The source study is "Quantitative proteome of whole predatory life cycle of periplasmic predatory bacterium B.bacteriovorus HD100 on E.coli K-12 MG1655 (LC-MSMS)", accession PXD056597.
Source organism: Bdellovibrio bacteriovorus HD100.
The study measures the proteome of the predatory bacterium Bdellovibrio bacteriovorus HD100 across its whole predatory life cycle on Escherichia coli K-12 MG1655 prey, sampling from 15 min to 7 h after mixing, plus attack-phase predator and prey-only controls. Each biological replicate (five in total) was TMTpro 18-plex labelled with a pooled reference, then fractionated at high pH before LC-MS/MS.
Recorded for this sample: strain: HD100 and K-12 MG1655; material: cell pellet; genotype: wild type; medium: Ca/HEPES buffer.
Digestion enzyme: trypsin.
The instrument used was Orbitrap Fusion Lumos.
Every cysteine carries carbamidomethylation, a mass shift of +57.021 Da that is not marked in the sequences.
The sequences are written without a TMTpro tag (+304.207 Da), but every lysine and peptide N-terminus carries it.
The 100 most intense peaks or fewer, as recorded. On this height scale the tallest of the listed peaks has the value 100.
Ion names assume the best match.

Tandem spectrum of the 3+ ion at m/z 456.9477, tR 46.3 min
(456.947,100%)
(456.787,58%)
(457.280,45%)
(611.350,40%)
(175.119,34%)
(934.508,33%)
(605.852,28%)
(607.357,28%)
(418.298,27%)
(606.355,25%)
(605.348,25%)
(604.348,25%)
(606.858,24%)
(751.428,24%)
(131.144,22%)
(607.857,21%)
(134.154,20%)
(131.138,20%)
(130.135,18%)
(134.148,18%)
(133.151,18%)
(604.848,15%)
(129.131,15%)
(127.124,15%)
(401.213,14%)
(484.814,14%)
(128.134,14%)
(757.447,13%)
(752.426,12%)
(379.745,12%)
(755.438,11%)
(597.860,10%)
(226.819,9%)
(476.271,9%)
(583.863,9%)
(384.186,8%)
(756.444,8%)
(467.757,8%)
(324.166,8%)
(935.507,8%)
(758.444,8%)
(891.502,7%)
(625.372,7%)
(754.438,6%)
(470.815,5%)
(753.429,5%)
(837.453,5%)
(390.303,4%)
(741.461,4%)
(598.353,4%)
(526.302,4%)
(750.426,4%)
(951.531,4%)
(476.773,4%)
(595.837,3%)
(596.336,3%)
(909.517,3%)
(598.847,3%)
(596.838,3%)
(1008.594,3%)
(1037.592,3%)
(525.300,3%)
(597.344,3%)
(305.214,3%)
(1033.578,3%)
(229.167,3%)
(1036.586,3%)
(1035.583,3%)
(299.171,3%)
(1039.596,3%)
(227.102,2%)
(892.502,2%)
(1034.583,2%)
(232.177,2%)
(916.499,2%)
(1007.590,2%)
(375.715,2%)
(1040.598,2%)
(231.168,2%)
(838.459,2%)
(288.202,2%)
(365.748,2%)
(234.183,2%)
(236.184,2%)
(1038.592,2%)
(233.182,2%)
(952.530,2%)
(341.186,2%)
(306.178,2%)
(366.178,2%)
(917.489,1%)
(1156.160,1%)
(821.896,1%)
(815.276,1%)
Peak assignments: 456.95 p+++, 457.28 p+++ 13C, 611.35 y5+, 175.12 y1+, 934.51 y8-NH3+, 418.30 b1+, 131.14 reporter, 134.15 reporter, 131.14 reporter, 130.14 reporter, 134.15 reporter, 133.15 reporter, 129.13 reporter, 127.12 reporter, 401.21 y3+, 484.81 b6++, 128.13 reporter, 379.75 b4++, 597.86 b8++, 476.27 y8++, 384.19 y3-NH3+, 467.76 y8-NH3++, 935.51 y8-NH3+ 13C, 837.45 y7-NH3+, 390.30 a1+, 741.46 b4-NH3+, 750.43 y6-NH3+, 951.53 y8+, 476.77 y8++ 13C, 305.21 whole tag, 227.10 internal PE, 375.72 y6-NH3++, 838.46 y7-NH3+ 13C, 952.53 y8+ 13C, 306.18 y5++
Leading candidate: LPSRPLPER
Conf.: 0.95
Other possibilities: none
Modified residues: only the fixed ones | Formula: C55[13C]7H106N16[15N]2O16 | Calculated mass: 1367.8210 Da | Precursor error: +0.2 ppm | Cleavages seen: 4 of 8 | Species: Bdellovibrio bacteriovorus | Neutral mass: 1367.821 Da